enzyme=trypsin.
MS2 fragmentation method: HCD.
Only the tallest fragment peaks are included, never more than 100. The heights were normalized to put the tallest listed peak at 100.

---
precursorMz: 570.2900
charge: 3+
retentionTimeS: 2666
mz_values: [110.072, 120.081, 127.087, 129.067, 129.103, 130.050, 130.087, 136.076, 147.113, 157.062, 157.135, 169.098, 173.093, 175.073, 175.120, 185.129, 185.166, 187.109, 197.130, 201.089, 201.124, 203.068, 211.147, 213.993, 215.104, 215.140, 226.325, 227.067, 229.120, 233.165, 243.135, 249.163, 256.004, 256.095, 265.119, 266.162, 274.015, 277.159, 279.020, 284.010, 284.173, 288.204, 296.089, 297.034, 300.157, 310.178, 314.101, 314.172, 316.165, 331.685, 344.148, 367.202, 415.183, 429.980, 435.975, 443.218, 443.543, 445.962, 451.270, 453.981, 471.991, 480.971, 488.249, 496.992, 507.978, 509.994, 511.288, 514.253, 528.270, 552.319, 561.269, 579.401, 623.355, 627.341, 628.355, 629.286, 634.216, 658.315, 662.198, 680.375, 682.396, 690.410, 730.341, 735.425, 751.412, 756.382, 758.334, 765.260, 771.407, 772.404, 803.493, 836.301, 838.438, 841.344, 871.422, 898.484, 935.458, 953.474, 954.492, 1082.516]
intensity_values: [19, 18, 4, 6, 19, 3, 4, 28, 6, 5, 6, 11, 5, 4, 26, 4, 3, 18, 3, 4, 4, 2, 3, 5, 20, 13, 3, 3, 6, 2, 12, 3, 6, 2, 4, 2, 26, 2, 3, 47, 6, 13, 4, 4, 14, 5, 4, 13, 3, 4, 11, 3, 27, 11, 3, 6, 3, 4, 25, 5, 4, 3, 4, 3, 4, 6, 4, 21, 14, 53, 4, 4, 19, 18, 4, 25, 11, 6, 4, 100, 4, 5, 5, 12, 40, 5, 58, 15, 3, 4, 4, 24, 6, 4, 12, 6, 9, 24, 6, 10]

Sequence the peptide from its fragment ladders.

Neutral mass 1707.848 Da (precursor m/z 570.2900, 3+).

Stepping through the y ions from the C-terminus, beginning from water plus a proton (19.018):
y1 175.120: +156.102 = R
y2 288.204: +113.084 = L/I
y3 451.270: +163.066 = Y
y4 552.319: +101.049 = T
y5 623.355: +71.036 = A
y6 680.375: +57.020 = G
y7 751.412: +71.037 = A
y8 838.438: +87.026 = S
y9 953.474: +115.036 = tentatively D
y10 1082.516: +129.042 = E
From the last y ion to the intact peptide (MH+): 626.34 = a gap of unknown composition

b series, N-terminal residue first, counted from a proton (1.007):
b2 215.104: +214.097 = tentatively D + V, order unknown
b3 314.172: +99.068 = V
b4 443.218: +129.046 = E
b5 514.253: +71.035 = A
b6 627.341: +113.088 = L/I
b7 756.382: +129.041 = E

Together the steps give [214.097]VEALE[115.036]SAGATYLR, with each open stretch written as its mass. Each L may be isoleucine.

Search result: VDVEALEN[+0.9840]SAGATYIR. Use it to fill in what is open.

- VD: calculated 214.095, observed 214.097
- N[+0.9840]: calculated 115.027, observed 115.036
Peptide mass: 1707.832 Da (calculated).

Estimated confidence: 99%
Fragment ions: 129.067 [int(AG)], 136.076 [Y immonium], 157.135 [int(AL-CO)], 173.093 [int(AT)], 175.073 [int(N[+0.9840]S-CO)], 175.120 [y_1+], 185.129 [int(AL)], 187.109 [a_2+], 201.089 [int(EA)], 201.124 [int(VE-CO)], 203.068 [int(N[+0.9840]S)], 215.104 [b_2+], 215.140 [int(LE-CO)], 229.120 [int(VE)], 243.135 [int(LE)], 249.163 [int(YI-CO)], 265.119 [int(TY)], 277.159 [int(YI)], 288.204 [y_2+], 300.157 [int(VEA)], 314.172 [b_3+], 331.685 [y_6-H2O++], 344.148 [int(DVE)], 367.202 [y_7-H2O++], 415.183 [int(DVEA)], 443.218 [b_4+], 451.270 [y_3+], 514.253 [b_5+], 552.319 [y_4+], 623.355 [y_5+], 627.341 [b_6+], 680.375 [y_6+], 751.412 [y_7+], 756.382 [b_7+], 838.438 [y_8+], 935.458 [y_9-H2O+], 953.474 [y_9+], 1082.516 [y_10+]